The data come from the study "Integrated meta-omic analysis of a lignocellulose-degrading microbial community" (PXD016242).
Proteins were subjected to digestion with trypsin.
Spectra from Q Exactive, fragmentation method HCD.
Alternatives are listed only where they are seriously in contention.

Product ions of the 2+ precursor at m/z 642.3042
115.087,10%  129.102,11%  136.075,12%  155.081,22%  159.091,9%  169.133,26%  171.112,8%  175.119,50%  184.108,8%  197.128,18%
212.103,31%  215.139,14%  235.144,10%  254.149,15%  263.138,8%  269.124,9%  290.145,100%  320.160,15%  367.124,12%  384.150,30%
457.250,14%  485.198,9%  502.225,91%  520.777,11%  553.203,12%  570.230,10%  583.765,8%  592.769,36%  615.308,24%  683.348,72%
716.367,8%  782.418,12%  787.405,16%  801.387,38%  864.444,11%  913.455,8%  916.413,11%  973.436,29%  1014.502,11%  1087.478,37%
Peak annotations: 175.119 [y(1) +R]; 290.145 [y(2) +D]; 502.225 [y(4) +PD]; 615.308 [y(5) +I]; 801.387 [y(6) +W]; 916.413 [y(7) +D]; 973.436 [y(8) +G]; 1087.478 [y(9) +N]; 592.769 [y(10)(2+) +P]; 197.128 [b(2) +VP]; 485.198 [y(4)-NH3]; 583.765 [y(10)-H2O(2+)]; 169.133 [a(2)]; 184.108 [PN-CO internal]; 212.103 [PN internal]; 269.124 [PNG internal]; 384.150 [PNGD internal]; 570.230 [PNGDW internal]; 159.091 [immonium W]
Peptide call: VPNGDWIPDDR
Probability: 0.99
Modified residues: none
Formula: C56H82N16O19
Precursor error: -0.3 ppm
Bonds covered: 9 of 10
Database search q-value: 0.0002
Protein: phosphoserine transaminase (Cthe_0295, A3DC54)
Organism: Acetivibrio thermocellus
Precursor neutral mass: 1282.594 Da
Order not shown by the fragments: P8-D9
Likely co-fragmented peptide: IGVTMVPEGPAGR [z=2] - 171.112 [b(2)]; 457.250 [y(5)]; 683.348 [y(7)]; 782.418 [y(8)]; 913.455 [y(9)]; 1014.502 [y(10)]